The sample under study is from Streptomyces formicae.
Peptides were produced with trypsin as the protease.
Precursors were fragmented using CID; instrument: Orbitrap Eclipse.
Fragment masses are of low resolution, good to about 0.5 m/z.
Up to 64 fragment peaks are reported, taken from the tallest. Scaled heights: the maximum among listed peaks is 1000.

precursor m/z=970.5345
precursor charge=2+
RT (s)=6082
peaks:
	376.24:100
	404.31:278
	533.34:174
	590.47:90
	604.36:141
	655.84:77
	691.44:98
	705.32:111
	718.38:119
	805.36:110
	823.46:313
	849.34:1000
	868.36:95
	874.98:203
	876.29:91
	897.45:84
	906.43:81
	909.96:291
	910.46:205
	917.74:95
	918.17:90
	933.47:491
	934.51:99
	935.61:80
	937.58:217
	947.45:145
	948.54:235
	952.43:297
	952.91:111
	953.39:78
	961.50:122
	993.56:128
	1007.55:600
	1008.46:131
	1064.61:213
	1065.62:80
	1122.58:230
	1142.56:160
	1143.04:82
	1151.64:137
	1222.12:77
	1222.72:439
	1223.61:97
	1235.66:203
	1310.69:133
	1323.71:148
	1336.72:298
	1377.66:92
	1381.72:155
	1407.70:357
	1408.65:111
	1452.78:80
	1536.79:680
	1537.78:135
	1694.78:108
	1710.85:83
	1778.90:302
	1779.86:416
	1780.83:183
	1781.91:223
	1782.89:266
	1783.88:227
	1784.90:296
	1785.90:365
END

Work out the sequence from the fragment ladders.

Taking the precursor at m/z 970.5345 with its charge of 2+, we get a neutral mass of 1939.054 Da.

Reading from the C-terminal end, the y series starts at water plus a proton (19.018):
y 906.43: +887.41 = a gap, left open
y 1007.55: +101.12 = T
y 1122.58: +115.03 = D
y 1235.66: +113.08 = L/I
y 1336.72: +101.06 = T
y 1407.70: +70.98 = A
y 1536.79: +129.09 = E
Gap from the last y ion to MH+: 403.27 = V with the terminal +304.21

The b ions, taken from the N-terminus, build up from a proton (1.007):
b1 404.31: +403.30 = V with the terminal +304.21
b2 533.34: +129.03 = E
b3 604.36: +71.02 = A
b4 705.32: +100.96 = T
b6 933.47: +228.15 = a gap (could be D + L/I, or E + V, or M + P, or N + N, in either order)
b 1310.69: +377.22 = a gap, left open
b 1381.72: +71.03 = A
b 1452.78: +71.06 = A
b 1694.78: +242.00 = a gap (could be E + L/I, or N + Q, in either order)
The last b ion falls 227.27 short of MH+ minus water, which corresponds to a gap (could be A + R, or L/I + N, or Q + V, in either order)

The complement of y 906.43 lies 276.05 from b 1310.69: a gap (could be E + F, or E + M(+15.99), or L/I + Y, in either order)

Together the steps give [TMTpro]-VEATLDT[276.05]AA[242.00][227.27], with each open stretch written as its mass. Leu and Ile weigh the same, so both are written L.

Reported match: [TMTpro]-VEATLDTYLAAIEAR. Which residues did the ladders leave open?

Gap 276.05 -> YL (276.147)
Gap 242.00 -> IE (242.127)
Gap 227.27 -> AR (227.138)
Its calculated mass is 1939.059 Da, and the precursor gives 1939.054.

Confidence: firm, 99%
Matched peaks: 906.43: y8+, 1007.55: y9+, 1122.58: y10+, 1235.66: y11+, 1336.72: y12+, 1407.70: y13+, 1536.79: y14+, 404.31: b1+, 533.34: b2+, 604.36: b3+, 705.32: b4+, 933.47: b6+, 1310.69: b9+, 655.84: b9++, 1381.72: b10+, 1452.78: b11+, 1694.78: b13+, 376.24: a1+, 961.50: p-H2O++, 934.51: b6+ 13C, 1008.46: y9+ 13C, 1408.65: y13+ 13C, 1537.78: y14+ 13C